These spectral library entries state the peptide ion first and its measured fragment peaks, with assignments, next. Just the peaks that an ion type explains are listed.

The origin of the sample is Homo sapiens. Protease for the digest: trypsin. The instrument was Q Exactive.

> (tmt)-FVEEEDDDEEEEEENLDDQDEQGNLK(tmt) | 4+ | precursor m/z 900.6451
120.080;9.4 imm. F
200.138;13.4 NL-CO internal
217.081;12.1 ED-CO internal
226.081;10.1 EN-H2O internal
227.066;15.5 ED-H2O internal
228.133;12.3 NL internal
230.169;58.6 tag ion
231.060;20.7 DD internal
231.097;11.6 EE-CO internal
241.081;68.0 EE-H2O internal
244.092;26.1 EN internal
245.076;27.3 ED internal
259.092;38.1 EE internal
346.087;10.7 DDD internal
349.243;6.5 a1
355.123;13.2 EEN-H2O internal
359.119;8.0 DDQ internal
373.135;8.1 EEN internal
376.274;100.0 y1
377.239;25.9 b1
448.310;8.9 a2
472.203;6.2 ENLD internal
474.145;10.1 DDQD internal
476.305;41.8 b2
489.358;44.6 y2
577.355;9.4 a3
603.402;15.1 y3
605.347;62.9 b3
643.396;7.0 y4-NH3
660.421;72.1 y4
706.396;9.7 a4
734.389;46.8 b4
771.452;24.3 y5-NH3
788.479;23.3 y5
835.442;8.3 a5
863.428;30.6 b5
917.519;10.9 y6
978.455;27.6 b6
1032.551;13.3 y7
1075.475;6.1 b7-H2O
1093.486;38.3 b7
1190.505;8.5 b8-H2O
1208.510;43.7 b8
1337.560;28.7 b9
1466.596;18.5 b10
Confidence: 99%

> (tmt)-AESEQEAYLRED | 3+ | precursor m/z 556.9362
112.087;8.6 imm. R-NH3
136.076;100.0 imm. Y
199.071;15.6 ES-H2O internal
201.087;7.0 EA internal
207.112;16.3 AY-CO internal
217.082;5.5 ES internal
230.170;43.9 tag ion
235.107;14.6 AY internal
240.098;12.9 EQ-H2O internal
245.076;11.7 y2-H2O
249.159;17.6 YL-CO internal
258.108;4.8 EQ internal
273.212;14.6 a1
277.154;4.9 YL internal
286.151;4.7 RE internal
301.207;37.1 b1
402.161;28.6 y3-NH3
402.254;25.9 a2
419.188;21.4 y3
430.249;81.2 b2
433.254;6.9 YLR internal
489.286;25.2 a3
499.271;47.8 b3-H2O
504.292;5.6 AYLR internal
517.281;74.2 b3
532.272;47.7 y4
562.300;5.7 YLRE internal
618.328;43.8 a4
628.313;8.8 b4-H2O
646.323;70.1 b4
695.335;54.3 y5
746.386;11.0 a5
756.372;4.7 b5-H2O
766.371;46.4 y6
774.381;24.8 b5
877.404;8.1 y7-H2O
895.413;20.5 y7
903.423;10.9 b6
974.460;4.6 b7
1006.449;5.8 y8-NH3
Confidence: 99%

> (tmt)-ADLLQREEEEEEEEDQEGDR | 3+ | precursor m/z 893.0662
112.086;19.3 imm. R-NH3
158.092;18.0 y1-NH3
175.119;100.0 y1
230.170;72.9 tag ion
347.167;30.5 y3
388.134;11.8 EEE internal
416.234;61.7 b2
529.317;38.1 b3
604.266;54.8 y5
642.402;35.1 b4
721.869;15.4 b10++
770.462;22.3 b5
786.393;23.0 b11++
848.333;18.0 y7
850.912;22.0 b12++
915.434;12.1 b13++
1037.461;41.4 b15++
1038.567;15.2 b7-NH3
1106.420;17.9 y9
1131.479;25.9 y18++
1235.466;14.9 y10
Confidence: 99%